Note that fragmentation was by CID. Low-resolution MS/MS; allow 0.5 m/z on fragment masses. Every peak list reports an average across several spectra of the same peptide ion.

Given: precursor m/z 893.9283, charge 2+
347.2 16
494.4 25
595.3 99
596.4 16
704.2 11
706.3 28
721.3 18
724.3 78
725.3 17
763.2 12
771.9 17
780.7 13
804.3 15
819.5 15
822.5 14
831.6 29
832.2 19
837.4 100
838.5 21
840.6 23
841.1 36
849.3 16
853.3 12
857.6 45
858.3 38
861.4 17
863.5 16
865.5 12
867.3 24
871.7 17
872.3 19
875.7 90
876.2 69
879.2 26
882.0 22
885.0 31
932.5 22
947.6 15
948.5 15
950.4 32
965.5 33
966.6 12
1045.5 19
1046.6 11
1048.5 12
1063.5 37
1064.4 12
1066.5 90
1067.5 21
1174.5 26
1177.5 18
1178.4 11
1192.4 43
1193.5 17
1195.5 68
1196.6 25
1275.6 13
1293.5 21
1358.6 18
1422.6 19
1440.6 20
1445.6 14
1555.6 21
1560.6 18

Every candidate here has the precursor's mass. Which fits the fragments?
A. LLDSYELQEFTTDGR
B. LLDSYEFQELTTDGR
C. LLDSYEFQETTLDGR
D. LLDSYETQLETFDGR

Which one? D, LLDSYETQLETFDGR. b and y ions that find a matching peak: 11 for A, 11 for B, 11 for C and 20 for D.

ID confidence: firm, 99%
Peak annotations: y3+ 347.2; y5+ 595.3; y5+ isotope 596.4; y6-H2O+ 706.3; b6+ 721.3; y6+ 724.3; y6+ isotope 725.3; b7-H2O+ 804.3; b7+ 822.5; y7+ 837.4; y7+ isotope 838.5; precursor-H2O++ 885.0; b8-H2O+ 932.5; b8+ 950.4; y8+ 965.5; y8+ isotope 966.6; b9-H2O+ 1045.5; b9-H2O+ isotope 1046.6; y9-H2O+ 1048.5; b9+ 1063.5; b9+ isotope 1064.4; y9+ 1066.5; y9+ isotope 1067.5; b10-H2O+ 1174.5; y10-H2O+ 1177.5; y10-H2O+ isotope 1178.4; y10+ 1195.5; y10+ isotope 1196.6; b11-H2O+ 1275.6; b11+ 1293.5; y11+ 1358.6; b12-H2O+ 1422.6; b12+ 1440.6; y12+ 1445.6; b13+ 1555.6; y13+ 1560.6